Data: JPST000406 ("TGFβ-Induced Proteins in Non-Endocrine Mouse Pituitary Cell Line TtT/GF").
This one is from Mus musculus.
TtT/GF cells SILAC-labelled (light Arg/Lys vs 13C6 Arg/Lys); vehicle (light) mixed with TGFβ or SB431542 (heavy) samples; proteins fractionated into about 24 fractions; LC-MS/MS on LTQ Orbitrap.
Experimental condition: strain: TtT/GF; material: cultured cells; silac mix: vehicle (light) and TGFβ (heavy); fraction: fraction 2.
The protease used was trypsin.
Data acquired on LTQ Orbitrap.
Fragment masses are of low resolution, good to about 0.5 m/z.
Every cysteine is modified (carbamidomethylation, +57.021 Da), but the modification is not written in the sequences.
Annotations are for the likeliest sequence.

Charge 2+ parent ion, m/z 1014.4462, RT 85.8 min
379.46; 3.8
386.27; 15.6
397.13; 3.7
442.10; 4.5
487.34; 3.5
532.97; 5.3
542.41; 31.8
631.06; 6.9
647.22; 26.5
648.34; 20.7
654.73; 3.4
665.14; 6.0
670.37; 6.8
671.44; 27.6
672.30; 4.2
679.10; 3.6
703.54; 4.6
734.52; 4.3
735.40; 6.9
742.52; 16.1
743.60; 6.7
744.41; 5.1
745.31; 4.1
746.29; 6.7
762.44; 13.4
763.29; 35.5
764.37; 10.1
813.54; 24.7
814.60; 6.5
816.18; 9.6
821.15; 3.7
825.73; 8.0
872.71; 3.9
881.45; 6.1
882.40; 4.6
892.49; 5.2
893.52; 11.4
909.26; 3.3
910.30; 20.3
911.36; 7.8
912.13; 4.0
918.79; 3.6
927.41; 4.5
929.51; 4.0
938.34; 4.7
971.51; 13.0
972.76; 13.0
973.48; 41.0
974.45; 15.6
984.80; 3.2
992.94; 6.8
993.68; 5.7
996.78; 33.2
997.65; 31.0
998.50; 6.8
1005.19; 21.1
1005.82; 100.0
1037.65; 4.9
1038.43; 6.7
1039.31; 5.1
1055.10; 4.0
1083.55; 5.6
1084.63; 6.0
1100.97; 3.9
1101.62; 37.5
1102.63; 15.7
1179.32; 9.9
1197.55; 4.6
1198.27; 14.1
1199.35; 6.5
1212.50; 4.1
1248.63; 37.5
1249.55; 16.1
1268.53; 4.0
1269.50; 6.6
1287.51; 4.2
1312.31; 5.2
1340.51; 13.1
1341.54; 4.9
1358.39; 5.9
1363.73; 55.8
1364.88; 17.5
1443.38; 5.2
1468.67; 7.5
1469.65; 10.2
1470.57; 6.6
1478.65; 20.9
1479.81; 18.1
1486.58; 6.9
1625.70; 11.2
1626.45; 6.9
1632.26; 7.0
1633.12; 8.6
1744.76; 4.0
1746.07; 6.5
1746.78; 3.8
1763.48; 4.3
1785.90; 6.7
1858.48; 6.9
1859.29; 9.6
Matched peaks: 379.46: y3 | 386.27: b3-NH3 | 487.34: y8++ | 542.41: y4 | 647.22: b5-H2O | 665.14: b5 | 671.44: y5 | 672.30: y5 M+1 | 742.52: y6 | 743.60: y6 M+1 | 762.44: b6-H2O | 763.29: b6-NH3 | 764.37: b6-NH3 M+1 | 813.54: y7 | 814.60: y7 M+1 | 893.52: y14++ | 910.30: b7-NH3 | 911.36: b7-NH3 M+1 | 927.41: b7 | 973.48: y8 | 974.45: y8 M+1 | 1005.82: p-H2O++ | 1038.43: b8-NH3 | 1039.31: b8-NH3 M+1 | 1083.55: y9-H2O | 1084.63: y9-NH3 | 1101.62: y9 | 1102.63: y9 M+1 | 1197.55: b9-H2O | 1248.63: y10 | 1249.55: y10 M+1 | 1268.53: b10-H2O | 1269.50: b10-NH3 | 1340.51: b11-NH3 | 1341.54: b11-NH3 M+1 | 1363.73: y11 | 1364.88: y11 M+1 | 1468.67: b12-H2O | 1469.65: b12-NH3 | 1470.57: b12-NH3 M+1 | 1478.65: y12 | 1479.81: y12 M+1 | 1486.58: b12 | 1625.70: y13 | 1744.76: b14-H2O | 1785.90: y14
Putative peptide: QNCFDDFQCAAEYLIK(+6.02) (0.99)
Modifications: a heavy SILAC label on K16; Elemental formula: C82[13C]6H128N22O29S2; Precursor mass error: -4.0 ppm; Bonds covered: 12 of 15; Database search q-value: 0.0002; Protein match: Prolyl endopeptidase (Prep, Q9QUR6); Position in protein: 524-539; Stretches of unproven order: Q1-N2, L14-K16